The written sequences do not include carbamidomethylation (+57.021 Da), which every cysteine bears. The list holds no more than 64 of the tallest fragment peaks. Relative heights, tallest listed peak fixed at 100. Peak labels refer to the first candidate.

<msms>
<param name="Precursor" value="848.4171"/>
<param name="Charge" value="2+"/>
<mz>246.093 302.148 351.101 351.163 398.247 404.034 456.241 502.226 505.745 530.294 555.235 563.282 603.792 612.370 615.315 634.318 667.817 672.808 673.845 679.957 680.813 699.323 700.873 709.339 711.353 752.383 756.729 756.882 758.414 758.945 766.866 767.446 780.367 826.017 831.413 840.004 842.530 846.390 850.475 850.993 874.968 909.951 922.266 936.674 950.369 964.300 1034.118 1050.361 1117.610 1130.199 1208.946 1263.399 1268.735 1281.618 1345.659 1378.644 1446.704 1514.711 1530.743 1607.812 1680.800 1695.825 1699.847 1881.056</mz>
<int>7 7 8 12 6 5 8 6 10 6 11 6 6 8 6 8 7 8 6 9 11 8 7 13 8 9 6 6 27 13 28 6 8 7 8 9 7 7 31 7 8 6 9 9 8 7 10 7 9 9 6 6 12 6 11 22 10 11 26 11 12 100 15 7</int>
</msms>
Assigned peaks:
* 351.163 = y3
* 1378.644 = y11
* 709.339 = b6
* 780.367 = b7
* 1345.659 = b11
* 1530.743 = b13
* 680.813 = y11-H2O++
* 752.383 = a7
* 1695.825 = p
Putative peptide: LGFPMYAHVDK[+86.0368]ANF
Conf.: 40%
Close rivals: something else (60%)
Precursor neutral mass: 1694.820 Da

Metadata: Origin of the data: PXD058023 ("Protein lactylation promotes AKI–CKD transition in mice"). Origin (species): Mus musculus. Sample details: material: kidney. Protease used: trypsin. Acquisition was done on timsTOF Pro. Fragment peaks have been charge-reduced to 1+ wherever their charge could be determined.